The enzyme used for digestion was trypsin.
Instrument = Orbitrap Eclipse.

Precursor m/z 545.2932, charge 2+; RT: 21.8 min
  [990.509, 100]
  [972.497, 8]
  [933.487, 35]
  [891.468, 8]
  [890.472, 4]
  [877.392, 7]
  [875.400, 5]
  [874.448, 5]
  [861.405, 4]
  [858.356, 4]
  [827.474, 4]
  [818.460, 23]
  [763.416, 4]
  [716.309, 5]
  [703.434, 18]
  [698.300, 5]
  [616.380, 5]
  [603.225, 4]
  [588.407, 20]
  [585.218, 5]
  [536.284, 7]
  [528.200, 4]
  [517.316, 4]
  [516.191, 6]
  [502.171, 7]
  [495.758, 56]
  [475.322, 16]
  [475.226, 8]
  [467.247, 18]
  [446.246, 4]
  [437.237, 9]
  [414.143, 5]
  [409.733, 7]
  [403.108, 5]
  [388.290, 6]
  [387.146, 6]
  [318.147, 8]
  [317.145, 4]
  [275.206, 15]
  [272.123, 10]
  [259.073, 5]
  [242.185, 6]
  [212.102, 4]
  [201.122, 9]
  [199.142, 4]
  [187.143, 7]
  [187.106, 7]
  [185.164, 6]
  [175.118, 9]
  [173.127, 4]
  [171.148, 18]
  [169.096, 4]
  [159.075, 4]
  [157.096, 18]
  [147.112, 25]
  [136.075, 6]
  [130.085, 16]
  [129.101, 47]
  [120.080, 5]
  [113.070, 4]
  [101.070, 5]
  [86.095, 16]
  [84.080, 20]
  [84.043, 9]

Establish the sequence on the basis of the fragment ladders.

Precursor at m/z 545.2932 and 2+, hence neutral mass 1088.572 Da.

Starting from water plus a proton (19.018), the y series reads from the C-terminus:
y1 147.112: +128.094 = K
y2 275.206: +128.094 = K
y3 388.290: +113.084 = L/I
y4 475.322: +87.032 = S
y5 588.407: +113.085 = L/I
y6 703.434: +115.027 = D
y7 818.460: +115.026 = D
y8 933.487: +115.027 = D
y9 990.509: +57.022 = G
Last y ion to whole peptide (MH+): 99.07 = V

Starting from a proton (1.007), the b series reads from the N-terminus:
b 157.096: +156.089 = a gap that fits R, or G + V (order open)
b 272.123: +115.027 = D
b 387.146: +115.023 = D
b 502.171: +115.025 = D

VGDDDLSLKK, calculated mass 1088.571 Da, is the peptide that was matched. Caveat: nothing in these steps tells L from I.

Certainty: secure
Interpreted peaks:
imm(K-NH3) 84.080
imm(L/I) 86.095
a2 129.101
y1-NH3 130.085
y1 147.112
b2 157.096
int. LS-CO 173.127
int. LS 201.122
int. LK 242.185
b3 272.123
y2 275.206
b4 387.146
y3 388.290
int. GDDD 403.108
y7 2+ 409.733
y8 2+ 467.247
y4 475.322
y9 2+ 495.758
b5 502.171
parent-H2O 2+ 536.284
y5 588.407
y6 703.434
y7 818.460
y8 933.487
y9-H2O 972.497
y9 990.509